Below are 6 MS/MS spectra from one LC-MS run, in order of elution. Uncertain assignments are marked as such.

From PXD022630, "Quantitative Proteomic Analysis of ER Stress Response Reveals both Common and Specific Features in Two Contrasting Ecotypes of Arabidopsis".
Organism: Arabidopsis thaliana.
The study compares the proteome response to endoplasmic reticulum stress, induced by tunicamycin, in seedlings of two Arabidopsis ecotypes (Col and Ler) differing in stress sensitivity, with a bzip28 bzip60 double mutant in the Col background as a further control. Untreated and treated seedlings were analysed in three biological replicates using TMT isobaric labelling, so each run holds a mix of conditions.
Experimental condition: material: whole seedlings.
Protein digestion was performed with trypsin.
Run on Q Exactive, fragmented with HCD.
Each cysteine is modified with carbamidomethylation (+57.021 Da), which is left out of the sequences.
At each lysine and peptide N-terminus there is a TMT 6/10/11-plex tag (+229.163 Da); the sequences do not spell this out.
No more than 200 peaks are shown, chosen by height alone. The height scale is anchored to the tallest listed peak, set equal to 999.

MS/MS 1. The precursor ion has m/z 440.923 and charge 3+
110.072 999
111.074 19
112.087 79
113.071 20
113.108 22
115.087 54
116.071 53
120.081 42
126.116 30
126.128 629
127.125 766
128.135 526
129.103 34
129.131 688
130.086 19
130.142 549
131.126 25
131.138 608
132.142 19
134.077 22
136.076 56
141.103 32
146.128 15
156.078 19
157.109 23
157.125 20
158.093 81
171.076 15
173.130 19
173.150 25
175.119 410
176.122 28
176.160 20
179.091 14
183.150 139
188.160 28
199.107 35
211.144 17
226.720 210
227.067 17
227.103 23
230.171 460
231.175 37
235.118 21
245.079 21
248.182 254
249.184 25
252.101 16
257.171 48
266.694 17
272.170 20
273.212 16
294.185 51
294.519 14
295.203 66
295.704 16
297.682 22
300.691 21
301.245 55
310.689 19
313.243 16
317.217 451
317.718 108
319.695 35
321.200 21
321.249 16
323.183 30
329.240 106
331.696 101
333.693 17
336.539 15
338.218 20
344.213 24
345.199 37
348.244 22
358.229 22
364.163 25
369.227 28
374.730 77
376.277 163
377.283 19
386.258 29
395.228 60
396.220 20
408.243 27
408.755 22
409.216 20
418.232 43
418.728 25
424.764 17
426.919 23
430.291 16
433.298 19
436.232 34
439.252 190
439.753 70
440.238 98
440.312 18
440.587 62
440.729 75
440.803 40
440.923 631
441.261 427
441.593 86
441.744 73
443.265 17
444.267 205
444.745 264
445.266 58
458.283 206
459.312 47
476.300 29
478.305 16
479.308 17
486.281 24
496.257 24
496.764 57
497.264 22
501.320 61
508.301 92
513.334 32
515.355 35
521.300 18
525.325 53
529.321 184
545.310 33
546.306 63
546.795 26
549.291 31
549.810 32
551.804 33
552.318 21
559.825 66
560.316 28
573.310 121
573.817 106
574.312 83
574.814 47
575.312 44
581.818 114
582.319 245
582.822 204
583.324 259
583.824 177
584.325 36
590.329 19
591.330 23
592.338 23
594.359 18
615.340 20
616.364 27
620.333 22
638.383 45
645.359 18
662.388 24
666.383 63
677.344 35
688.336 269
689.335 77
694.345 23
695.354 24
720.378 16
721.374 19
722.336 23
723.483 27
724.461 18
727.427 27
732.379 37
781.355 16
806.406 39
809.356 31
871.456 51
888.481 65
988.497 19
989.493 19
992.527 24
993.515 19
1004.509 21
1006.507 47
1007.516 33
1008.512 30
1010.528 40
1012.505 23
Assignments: [(175.12, "y1"), (266.69, "y2^2+"), (317.22, "y3^2+"), (374.73, "y4^2+"), (439.25, "y5^2+"), (992.53, "y6"), (496.76, "y6^2+"), (329.24, "b1"), (444.27, "b2"), (573.31, "b3"), (688.34, "b4"), (157.11, "y1-18"), (158.09, "y1-17"), (515.36, "y2-17"), (301.25, "a1"), (545.31, "a3"), (440.92, "parent^3+"), (112.09, "Imm-R-17"), (230.17, "whole tag"), (126.12, "reporter"), (126.13, "reporter"), (127.13, "reporter"), (128.14, "reporter"), (129.13, "reporter"), (130.14, "reporter"), (131.14, "reporter"), (132.14, "reporter 13C"), (176.12, "y1 13C"), (231.18, "whole tag 13C"), (317.72, "y3^2+ 13C"), (439.75, "y5^2+ 13C"), (441.26, "parent^3+ 13C"), (441.59, "parent^3+ 13C2"), (445.27, "b2 13C"), (497.26, "y6^2+ 13C"), (574.31, "b3 13C"), (575.31, "b3 13C2"), (689.34, "b4 13C"), (993.52, "y6 13C")]
Likeliest peptide: VDEDTKR - 0.70
Probable co-eluting peptide: VEAHPIPEHPRPR [z=4] - y2 272.17, b2 458.28, y4 525.33, b3 529.32, y5 662.39, b4 666.38, y7 888.48

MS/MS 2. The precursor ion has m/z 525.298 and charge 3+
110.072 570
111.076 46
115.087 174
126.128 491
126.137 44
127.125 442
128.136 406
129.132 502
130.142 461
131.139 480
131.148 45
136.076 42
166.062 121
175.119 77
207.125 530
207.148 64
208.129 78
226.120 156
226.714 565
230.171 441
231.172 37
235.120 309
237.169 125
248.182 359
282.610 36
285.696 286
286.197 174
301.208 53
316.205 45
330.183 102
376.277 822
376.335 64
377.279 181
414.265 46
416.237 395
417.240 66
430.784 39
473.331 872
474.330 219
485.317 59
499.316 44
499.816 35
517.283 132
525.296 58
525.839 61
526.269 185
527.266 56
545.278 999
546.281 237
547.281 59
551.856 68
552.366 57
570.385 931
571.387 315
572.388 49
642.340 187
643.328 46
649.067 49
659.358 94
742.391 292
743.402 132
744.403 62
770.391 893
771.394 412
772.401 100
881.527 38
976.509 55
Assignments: [(376.28, "y1"), (473.33, "y2"), (237.17, "y2^2+"), (570.39, "y3"), (285.70, "y3^2+"), (301.21, "b1"), (416.24, "b2"), (545.28, "b3"), (770.39, "b5"), (552.37, "y3-18"), (517.28, "a3"), (742.39, "a5"), (525.30, "parent^3+"), (207.13, "internal PH-28"), (226.12, "internal PQ"), (235.12, "internal PH"), (110.07, "Imm-H"), (230.17, "whole tag"), (126.13, "reporter"), (127.13, "reporter"), (128.14, "reporter"), (129.13, "reporter"), (130.14, "reporter"), (131.14, "reporter"), (131.15, "reporter"), (111.08, "Imm-H 13C"), (208.13, "internal PH-28 13C"), (231.17, "whole tag 13C"), (286.20, "y3^2+ 13C"), (377.28, "y1 13C"), (417.24, "b2 13C"), (474.33, "y2 13C"), (546.28, "b3 13C"), (547.28, "b3 13C2"), (571.39, "y3 13C"), (572.39, "y3 13C2"), (743.40, "a5 13C"), (744.40, "a5 13C2"), (771.39, "b5 13C"), (772.40, "b5 13C2")]
Likeliest peptide: ADEPQPHPPK - 0.90
PTMs: only the fixed ones
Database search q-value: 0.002

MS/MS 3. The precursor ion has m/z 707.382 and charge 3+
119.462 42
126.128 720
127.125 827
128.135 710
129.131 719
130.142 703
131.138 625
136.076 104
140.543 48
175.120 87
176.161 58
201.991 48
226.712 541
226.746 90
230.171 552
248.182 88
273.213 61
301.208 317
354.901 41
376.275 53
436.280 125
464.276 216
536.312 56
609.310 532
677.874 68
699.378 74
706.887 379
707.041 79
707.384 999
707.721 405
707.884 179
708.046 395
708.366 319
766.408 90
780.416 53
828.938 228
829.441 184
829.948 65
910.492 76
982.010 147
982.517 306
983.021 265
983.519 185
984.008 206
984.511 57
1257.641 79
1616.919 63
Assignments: [(376.28, "y1"), (536.31, "y2"), (766.41, "y4"), (780.42, "y9^2+"), (828.94, "y10^2+"), (910.49, "y11^2+"), (301.21, "b1"), (464.28, "b2"), (677.87, "b8^2+"), (273.21, "a1"), (436.28, "a2"), (707.38, "parent^3+"), (136.08, "Imm-Y"), (230.17, "whole tag"), (126.13, "reporter"), (127.13, "reporter"), (128.14, "reporter"), (129.13, "reporter"), (130.14, "reporter"), (131.14, "reporter"), (707.72, "parent^3+ 13C"), (708.05, "parent^3+ 13C2"), (829.44, "y10^2+ 13C"), (829.95, "y10^2+ 13C2")]
Likeliest peptide: AYPYTGKDETCK - 0.80

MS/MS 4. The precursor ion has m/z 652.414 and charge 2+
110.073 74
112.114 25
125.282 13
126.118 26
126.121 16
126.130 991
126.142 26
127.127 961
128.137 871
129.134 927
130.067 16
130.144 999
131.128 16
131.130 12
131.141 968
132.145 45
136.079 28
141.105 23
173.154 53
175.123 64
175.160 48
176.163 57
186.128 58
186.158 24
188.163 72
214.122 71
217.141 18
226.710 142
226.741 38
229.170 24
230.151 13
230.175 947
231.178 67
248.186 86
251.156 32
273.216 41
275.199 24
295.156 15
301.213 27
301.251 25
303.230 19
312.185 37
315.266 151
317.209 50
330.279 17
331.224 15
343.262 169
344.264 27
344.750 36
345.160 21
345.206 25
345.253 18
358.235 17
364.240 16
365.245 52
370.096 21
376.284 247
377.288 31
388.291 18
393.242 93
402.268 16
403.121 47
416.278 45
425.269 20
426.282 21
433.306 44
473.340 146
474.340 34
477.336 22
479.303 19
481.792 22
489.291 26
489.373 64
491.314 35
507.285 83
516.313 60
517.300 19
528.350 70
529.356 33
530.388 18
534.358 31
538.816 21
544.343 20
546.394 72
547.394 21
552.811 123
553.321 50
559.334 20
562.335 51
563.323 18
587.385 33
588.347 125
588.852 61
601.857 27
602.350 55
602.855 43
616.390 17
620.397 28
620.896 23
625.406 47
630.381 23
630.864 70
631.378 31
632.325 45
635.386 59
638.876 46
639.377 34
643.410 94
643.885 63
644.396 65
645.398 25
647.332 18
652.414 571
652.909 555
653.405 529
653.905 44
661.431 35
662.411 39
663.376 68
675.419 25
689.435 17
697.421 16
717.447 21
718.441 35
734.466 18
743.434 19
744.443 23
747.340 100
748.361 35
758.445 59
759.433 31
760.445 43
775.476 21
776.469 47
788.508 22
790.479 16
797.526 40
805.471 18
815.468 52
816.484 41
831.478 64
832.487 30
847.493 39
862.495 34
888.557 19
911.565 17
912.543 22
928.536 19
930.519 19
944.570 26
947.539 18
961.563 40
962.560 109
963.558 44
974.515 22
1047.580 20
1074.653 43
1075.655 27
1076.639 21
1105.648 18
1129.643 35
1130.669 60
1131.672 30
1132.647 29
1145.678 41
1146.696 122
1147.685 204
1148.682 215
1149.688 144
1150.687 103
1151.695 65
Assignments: [(376.28, "y1"), (489.37, "y2"), (546.39, "y3"), (661.43, "y4"), (775.48, "y5"), (888.56, "y6"), (317.21, "b1"), (416.28, "b2"), (643.41, "b4"), (758.45, "b5"), (815.47, "b6"), (928.54, "b7"), (644.40, "y4-17"), (625.41, "b4-18"), (388.29, "a2"), (652.41, "parent^2+"), (230.18, "whole tag"), (126.12, "reporter"), (126.12, "reporter"), (126.13, "reporter"), (127.13, "reporter"), (128.14, "reporter"), (129.13, "reporter"), (130.14, "reporter"), (131.13, "reporter"), (131.14, "reporter"), (132.15, "reporter 13C"), (231.18, "whole tag 13C"), (377.29, "y1 13C"), (547.39, "y3 13C"), (645.40, "y4-17 13C"), (652.91, "parent^2+ 13C"), (653.41, "parent^2+ 13C2"), (653.91, "parent^2+ 13C3"), (816.48, "b6 13C")]
Likeliest peptide: SVLNDGLK - 0.85
PTMs: only the fixed ones

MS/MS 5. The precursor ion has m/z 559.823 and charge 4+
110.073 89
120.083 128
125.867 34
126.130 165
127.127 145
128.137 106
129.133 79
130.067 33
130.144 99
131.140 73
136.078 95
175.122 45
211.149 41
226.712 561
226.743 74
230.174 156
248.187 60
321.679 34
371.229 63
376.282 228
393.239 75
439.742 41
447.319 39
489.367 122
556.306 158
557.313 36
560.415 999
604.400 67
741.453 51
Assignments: [(376.28, "y1"), (489.37, "y2"), (604.40, "y3"), (741.45, "y4"), (371.23, "y4^2+"), (393.24, "b1"), (556.31, "b2"), (211.15, "internal PL"), (110.07, "Imm-H"), (136.08, "Imm-Y"), (230.17, "whole tag"), (126.13, "reporter"), (127.13, "reporter"), (128.14, "reporter"), (129.13, "reporter"), (130.14, "reporter"), (131.14, "reporter"), (557.31, "b2 13C")]
Likeliest peptide: YYPTTSPLTLEHDIK - 0.90
PTMs: only the fixed ones
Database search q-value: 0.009

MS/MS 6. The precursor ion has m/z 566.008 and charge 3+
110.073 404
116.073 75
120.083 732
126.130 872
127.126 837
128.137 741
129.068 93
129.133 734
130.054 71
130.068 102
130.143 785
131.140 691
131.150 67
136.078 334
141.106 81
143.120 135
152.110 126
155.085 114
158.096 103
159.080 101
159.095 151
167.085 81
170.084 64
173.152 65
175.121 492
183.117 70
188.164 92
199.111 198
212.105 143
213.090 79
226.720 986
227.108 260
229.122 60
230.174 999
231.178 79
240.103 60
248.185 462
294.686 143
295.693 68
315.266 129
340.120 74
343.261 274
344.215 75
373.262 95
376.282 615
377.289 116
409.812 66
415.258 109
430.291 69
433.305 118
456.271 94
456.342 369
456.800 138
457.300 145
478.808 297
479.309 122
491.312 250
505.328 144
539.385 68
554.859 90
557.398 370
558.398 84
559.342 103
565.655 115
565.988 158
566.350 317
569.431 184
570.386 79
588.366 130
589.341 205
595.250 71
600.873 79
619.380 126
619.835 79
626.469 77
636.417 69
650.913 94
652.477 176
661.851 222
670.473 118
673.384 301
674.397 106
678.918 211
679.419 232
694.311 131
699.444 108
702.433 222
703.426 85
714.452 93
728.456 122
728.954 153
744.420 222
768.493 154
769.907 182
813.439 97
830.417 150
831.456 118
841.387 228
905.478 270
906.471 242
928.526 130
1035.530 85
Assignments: [(175.12, "y1"), (589.34, "y5"), (702.43, "y6"), (831.46, "y7"), (928.53, "y8"), (343.26, "b1"), (456.34, "b2"), (557.40, "b3"), (768.49, "b5"), (158.10, "y1-17"), (539.39, "b3-18"), (315.27, "a1"), (230.17, "whole tag"), (126.13, "reporter"), (127.13, "reporter"), (128.14, "reporter"), (129.13, "reporter"), (130.14, "reporter"), (131.14, "reporter"), (131.15, "reporter"), (231.18, "whole tag 13C"), (558.40, "b3 13C"), (703.43, "y6 13C")]
Likeliest peptide: LLTPNPELAETIR - 0.95
PTMs: only the fixed ones
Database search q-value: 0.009